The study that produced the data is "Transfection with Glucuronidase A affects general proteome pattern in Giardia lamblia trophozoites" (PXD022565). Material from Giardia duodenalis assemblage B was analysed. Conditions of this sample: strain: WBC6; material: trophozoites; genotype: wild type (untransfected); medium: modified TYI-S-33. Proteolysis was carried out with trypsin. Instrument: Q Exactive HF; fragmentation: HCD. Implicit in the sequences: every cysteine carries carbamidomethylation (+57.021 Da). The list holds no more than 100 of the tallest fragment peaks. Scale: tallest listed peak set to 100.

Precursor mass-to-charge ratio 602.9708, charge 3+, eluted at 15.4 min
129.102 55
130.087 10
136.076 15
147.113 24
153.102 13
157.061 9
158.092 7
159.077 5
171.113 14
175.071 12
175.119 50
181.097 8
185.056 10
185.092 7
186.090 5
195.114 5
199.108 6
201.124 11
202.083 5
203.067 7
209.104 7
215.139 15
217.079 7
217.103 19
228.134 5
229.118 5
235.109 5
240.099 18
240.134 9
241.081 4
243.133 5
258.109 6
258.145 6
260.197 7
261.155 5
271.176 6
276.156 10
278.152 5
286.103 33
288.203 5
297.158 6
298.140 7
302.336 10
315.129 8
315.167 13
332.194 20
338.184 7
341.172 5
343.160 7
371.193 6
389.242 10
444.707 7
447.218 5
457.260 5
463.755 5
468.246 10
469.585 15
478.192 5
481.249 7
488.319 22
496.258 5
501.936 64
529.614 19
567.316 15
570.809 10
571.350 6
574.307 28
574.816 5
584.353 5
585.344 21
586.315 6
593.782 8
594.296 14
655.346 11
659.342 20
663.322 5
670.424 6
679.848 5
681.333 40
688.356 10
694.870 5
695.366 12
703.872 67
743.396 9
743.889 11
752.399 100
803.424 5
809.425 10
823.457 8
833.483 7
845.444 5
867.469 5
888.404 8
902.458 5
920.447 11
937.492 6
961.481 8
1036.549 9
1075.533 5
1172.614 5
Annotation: y1 +K = 147.11, y3 +GQ = 332.19, y4 +D = 447.22, y6 +PH = 681.33, y6^2+ = 341.17, y7 +K = 809.43, y8 +Q = 937.49, y9 +V = 1036.55, y12^2+ +SSV = 655.35, y13^2+ +P = 703.87, y14^2+ +P = 752.40, y14^3+ = 501.94, b2 +DS = 203.07, y1-H2O = 129.10, y1-NH3 = 130.09, y2-NH3 = 258.15, y3-NH3 = 315.17, y6-H2O = 663.32, y8-NH3 = 920.45, y13-H2O^2+ = 694.87, y13-NH3^2+ = 695.37, y14-H2O^2+ = 743.40, y14-NH3^2+ = 743.89, b2-H2O = 185.06, b3-H2O = 286.10, a2 = 175.07, internal-PSSV = 371.19, internal-PPSSV = 468.25, internal-PPSSVV = 567.32
Ranked matches:
- DSTPPSSVVQKPHDGQK - high, 99%
Formula: C76H123N23O28; Calculated monoisotopic mass: 1805.8908 Da; Mass error: -0.1 ppm; Explained intensity: 48%; Backbone bonds with an ion: 11 of 16; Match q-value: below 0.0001; Observed mass: 1805.891 Da; Order not shown by the fragments: D1-S2, S6-V8, P12-H13, G15-Q16